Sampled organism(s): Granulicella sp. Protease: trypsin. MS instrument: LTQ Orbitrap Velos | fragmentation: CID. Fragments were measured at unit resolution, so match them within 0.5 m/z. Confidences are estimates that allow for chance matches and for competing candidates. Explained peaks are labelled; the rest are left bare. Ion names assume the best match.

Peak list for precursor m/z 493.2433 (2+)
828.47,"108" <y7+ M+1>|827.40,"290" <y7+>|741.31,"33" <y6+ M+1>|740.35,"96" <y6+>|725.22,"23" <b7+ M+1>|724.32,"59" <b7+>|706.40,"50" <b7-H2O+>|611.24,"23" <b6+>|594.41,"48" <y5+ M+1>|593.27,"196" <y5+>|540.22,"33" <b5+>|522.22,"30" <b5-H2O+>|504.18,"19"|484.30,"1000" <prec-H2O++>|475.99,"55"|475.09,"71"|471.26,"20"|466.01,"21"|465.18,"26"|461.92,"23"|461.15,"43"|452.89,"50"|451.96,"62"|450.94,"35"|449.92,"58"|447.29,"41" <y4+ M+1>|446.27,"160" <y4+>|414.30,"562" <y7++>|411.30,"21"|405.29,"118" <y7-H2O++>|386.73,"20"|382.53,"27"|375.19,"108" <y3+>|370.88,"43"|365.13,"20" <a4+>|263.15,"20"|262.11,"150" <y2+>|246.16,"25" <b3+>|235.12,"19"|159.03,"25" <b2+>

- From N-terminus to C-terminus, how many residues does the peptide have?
  The peptide has 9 residues.

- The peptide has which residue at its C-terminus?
  Arginine, written R.

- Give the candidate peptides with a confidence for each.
  SASFM[+15.9949]ALSR, 0.99

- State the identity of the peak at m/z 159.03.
  The peak at m/z 159.03 is assigned to b2+, which represents the first 2 residues (SA), charge 1+.